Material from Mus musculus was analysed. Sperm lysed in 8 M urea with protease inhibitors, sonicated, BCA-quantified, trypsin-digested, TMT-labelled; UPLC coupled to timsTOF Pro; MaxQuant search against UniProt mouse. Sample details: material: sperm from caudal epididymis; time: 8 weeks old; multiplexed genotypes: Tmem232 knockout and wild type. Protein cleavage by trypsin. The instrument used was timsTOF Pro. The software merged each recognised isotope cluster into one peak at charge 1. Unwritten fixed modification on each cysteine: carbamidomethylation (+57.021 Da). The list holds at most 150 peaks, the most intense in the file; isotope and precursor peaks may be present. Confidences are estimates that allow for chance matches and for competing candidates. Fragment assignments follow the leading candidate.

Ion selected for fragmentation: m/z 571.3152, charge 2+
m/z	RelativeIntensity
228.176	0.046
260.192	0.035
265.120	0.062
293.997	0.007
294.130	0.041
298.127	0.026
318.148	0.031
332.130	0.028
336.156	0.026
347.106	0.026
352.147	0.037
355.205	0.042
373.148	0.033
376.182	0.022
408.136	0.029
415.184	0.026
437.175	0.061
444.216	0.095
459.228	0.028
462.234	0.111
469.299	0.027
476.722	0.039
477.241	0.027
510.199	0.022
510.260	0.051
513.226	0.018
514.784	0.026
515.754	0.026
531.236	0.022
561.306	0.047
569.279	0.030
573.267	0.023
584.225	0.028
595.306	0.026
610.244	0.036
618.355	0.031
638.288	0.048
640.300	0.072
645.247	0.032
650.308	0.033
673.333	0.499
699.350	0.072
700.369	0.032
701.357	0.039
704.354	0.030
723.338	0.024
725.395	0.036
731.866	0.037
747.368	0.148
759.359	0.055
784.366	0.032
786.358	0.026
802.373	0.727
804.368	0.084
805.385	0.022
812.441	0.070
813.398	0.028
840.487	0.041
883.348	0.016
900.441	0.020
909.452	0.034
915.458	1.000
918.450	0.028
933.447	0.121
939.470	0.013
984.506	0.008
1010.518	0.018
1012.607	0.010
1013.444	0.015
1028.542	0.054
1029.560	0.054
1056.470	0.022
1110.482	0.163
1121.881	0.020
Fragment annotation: 265.120 is internal-YT; 336.156 is internal-AYT; 469.299 is b4; 510.260 is y4; 514.784 is y8 2+; 673.333 is y5; 784.366 is y6-H2O; 802.373 is y6; 915.458 is y7; 1010.518 is y8-H2O; 1028.542 is y8
Best candidate: LIIEYAYTR
Probability: 0.99
Chemical formula: C54H84N12O15; Theoretical neutral mass: 1140.6179 Da; Precursor mass error: -1.8 ppm; Matched intensity: 50%; Bond coverage: 5 of 8; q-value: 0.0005; Protein: Kelch-like protein 10 (Klhl10, Q9D5V2); Protein's organism: Mus musculus